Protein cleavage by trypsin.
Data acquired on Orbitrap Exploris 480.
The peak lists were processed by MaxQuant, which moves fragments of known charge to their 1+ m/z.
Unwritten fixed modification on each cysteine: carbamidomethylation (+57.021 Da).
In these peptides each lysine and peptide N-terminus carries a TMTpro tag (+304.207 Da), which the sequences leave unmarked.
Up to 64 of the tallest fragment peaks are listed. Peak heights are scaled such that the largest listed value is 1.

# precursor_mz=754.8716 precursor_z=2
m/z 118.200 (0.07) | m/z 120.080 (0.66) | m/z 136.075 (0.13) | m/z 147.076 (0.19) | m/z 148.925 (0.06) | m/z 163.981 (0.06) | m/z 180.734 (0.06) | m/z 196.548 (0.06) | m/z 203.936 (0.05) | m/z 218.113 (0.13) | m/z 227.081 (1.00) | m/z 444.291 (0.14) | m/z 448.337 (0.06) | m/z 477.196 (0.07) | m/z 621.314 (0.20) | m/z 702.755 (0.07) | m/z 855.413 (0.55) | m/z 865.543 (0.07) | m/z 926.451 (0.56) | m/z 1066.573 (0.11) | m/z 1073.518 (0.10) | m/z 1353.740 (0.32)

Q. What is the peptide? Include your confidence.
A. NSDYAAFFAAQ [0.99]

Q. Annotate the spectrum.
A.
147.076,y1
218.113,y2
621.314,b3
855.413,b5
926.451,b6
1073.518,b7
120.080,immonium F
136.075,immonium Y

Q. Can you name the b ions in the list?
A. b3, b5, b6 and b7.

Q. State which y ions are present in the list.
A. y1 and y2.